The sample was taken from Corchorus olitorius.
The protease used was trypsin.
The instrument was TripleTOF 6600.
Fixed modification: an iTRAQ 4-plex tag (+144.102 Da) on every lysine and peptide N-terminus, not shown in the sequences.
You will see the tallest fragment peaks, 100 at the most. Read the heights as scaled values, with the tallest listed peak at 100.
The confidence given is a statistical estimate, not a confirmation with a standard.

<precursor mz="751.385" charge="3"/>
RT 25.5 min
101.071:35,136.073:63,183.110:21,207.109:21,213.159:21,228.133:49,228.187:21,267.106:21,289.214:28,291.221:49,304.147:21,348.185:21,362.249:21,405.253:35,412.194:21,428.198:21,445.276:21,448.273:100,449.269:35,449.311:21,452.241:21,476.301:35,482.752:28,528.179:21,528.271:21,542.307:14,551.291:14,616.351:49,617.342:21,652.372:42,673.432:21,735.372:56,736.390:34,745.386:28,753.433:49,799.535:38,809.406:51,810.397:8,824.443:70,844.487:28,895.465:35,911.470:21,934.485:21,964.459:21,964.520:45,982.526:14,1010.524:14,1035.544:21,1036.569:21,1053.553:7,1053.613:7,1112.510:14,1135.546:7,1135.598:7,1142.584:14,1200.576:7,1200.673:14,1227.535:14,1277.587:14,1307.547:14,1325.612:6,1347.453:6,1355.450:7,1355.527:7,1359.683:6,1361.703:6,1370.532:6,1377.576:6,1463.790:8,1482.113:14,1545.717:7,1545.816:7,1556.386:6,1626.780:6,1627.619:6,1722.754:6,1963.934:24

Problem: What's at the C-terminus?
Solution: Lysine, written K.

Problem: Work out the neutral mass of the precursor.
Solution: By the relation M = (m/z − 1.00728) × 3, M is 2251.133 Da.

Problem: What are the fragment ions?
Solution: 291.22 y1 | 405.25 y2 | 476.30 y3 | 809.41 y6 | 1036.57 y8 | 448.27 b3 | 652.37 b5 | 753.43 b6 | 824.44 b7 | 895.47 b8 | 982.53 b9 | 1053.55 b10 | 1135.60 y9-64 | 735.37 b6-18 | 964.52 b9-18 | 1035.54 b10-18 | 745.39 parent-18^3+ | 101.07 immonium Q | 136.07 immonium Y | 449.27 b3 13C | 810.40 y6 13C

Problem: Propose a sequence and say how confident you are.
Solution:
1. GFVFGTAASAYQVEGM[+15.9949]ANK, probability 99%